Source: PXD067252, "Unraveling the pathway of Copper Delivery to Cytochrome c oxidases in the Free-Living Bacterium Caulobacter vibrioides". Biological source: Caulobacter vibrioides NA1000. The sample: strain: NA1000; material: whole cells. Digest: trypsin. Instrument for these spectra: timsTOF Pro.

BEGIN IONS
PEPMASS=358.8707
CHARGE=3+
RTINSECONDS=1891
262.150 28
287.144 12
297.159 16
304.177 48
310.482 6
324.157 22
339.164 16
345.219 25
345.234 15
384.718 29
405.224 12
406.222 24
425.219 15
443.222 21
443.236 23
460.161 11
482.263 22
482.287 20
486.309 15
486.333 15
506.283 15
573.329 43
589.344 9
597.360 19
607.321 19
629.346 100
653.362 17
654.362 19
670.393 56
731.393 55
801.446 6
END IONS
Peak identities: y6 670.393, y5 573.329, y3 345.219, y4-NH3 443.222, b5-H2O 597.360, y6-NH3 653.362, b3 405.224
Putative IDs:
* TFRPLDLGR | 75%
Measured neutral mass: 1073.590 Da